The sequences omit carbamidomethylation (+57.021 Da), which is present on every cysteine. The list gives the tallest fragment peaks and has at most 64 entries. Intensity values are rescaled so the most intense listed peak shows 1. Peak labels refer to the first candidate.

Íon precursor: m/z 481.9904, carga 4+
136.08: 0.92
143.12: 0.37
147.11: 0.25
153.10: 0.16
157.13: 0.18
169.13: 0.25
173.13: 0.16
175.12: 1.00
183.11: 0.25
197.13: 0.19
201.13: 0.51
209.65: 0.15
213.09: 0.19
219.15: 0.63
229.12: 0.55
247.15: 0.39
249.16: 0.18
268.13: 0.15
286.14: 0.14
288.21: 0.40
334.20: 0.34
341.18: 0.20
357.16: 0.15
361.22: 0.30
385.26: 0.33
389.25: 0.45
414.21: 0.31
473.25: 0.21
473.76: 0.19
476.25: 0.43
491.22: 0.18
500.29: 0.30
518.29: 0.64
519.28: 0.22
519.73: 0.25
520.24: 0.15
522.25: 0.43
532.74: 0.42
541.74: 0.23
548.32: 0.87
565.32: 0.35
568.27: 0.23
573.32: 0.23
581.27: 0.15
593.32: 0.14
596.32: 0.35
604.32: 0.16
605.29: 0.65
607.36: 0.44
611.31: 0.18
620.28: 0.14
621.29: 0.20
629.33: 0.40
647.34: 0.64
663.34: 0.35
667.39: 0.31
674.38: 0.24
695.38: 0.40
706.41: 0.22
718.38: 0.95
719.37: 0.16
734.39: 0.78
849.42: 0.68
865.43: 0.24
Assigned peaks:
* 175.12 = y1
* 288.21 = y2
* 389.25 = y3
* 518.29 = y4
* 647.34 = y5
* 414.21 = b3
* 491.22 = b8²⁺
* 541.74 = b9²⁺
* 500.29 = y4-H2O
* 629.33 = y5-H2O
* 532.74 = b9-H2O²⁺
* 581.27 = b10-H2O²⁺
* 249.16 = a2
* 268.13 = int(STP-H2O)
* 286.14 = int(STP)
* 136.08 = immonium Y
Peptide candidates:
1) YLHMPDHSTPVEETLR, probability 99%
PTMs: none; Molecular formula: C84H129N23O27S; Calculated monoisotopic mass: 1923.9149 Da; Mass error: +9.1 ppm; Explained intensity: 29%; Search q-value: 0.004; Protein match: Aldo-keto reductase family 7 member A3 (AKR7A3, O95154); Location: 111-126; Organism: Homo sapiens; Order taken from the database: Y1-H3, M4-S8, P10-V11

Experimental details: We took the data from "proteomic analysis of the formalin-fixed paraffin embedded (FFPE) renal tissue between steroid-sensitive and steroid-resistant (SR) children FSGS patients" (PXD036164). The sample originates from Homo sapiens. Proteins were digested with trypsin. Precursors were fragmented using HCD; instrument: Q Exactive HF.